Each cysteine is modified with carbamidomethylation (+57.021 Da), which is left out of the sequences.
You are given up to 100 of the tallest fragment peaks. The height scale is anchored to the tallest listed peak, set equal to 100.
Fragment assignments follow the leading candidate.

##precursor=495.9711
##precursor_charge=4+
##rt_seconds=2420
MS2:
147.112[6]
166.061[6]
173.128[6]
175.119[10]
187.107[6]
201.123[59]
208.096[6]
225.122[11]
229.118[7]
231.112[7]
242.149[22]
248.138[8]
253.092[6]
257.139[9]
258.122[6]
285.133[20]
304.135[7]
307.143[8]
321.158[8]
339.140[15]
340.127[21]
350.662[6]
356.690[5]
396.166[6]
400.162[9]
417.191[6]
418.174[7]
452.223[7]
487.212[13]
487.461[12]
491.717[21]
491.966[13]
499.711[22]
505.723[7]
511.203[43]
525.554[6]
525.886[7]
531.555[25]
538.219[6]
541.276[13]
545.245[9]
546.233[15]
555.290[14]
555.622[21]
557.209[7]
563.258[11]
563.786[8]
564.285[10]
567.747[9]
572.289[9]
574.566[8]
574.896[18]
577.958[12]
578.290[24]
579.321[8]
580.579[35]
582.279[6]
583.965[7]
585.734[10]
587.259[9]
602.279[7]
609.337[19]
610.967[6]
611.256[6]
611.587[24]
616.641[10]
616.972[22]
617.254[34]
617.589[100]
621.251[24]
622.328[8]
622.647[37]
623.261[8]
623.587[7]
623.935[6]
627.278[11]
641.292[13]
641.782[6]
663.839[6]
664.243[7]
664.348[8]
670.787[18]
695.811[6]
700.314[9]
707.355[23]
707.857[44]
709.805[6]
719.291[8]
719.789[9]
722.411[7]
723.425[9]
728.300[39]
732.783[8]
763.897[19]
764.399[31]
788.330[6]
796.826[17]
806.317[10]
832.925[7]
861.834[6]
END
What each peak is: y1 +K 147.112; y2 +C 307.143; y4 +QQ 563.258; y5 +H 700.314; y5²⁺ 350.662; y9²⁺ 585.734; y10²⁺ +A 621.251; y11²⁺ +V 670.787; y12²⁺ +D 728.300; y13²⁺ +H 796.826; y13³⁺ 531.555; y14³⁺ +F 580.579; y15³⁺ +Q 623.261; b2 +LQ 242.149; b5²⁺ +FHD 321.158; b9²⁺ 511.203; b10²⁺ +I 567.747; b12²⁺ +FH 709.805; y3-H2O 417.191; y3-NH3 418.174; y4-H2O 545.245; y4-NH3 546.233; y12-H2O²⁺ 719.291; y12-NH3²⁺ 719.789; b2-NH3 225.122; p-NH3⁴⁺ 491.717; int(FHD) 400.162; p-NH3⁴⁺+i 491.966
Match: LQFHDVAGDIFHQQCK plus a calcium ion in place of two protons (+37.947 Da), site not determined (90%)
Protein match: Glucose-6-phosphate 1-dehydrogenase (G6PD, P11413)
Taxon: Homo sapiens
Measured neutral mass: 1979.855 Da

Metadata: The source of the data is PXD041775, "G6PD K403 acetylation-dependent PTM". The sample comes from Homo sapiens. Sample details: strain: HEK293T; material: immunoprecipitated Flag-tagged G6PD (gel band); extract: anti-Flag immunoprecipitation, in-gel tryptic digest. The peptides result from digestion with trypsin. Spectra from Q Exactive, fragmentation method HCD.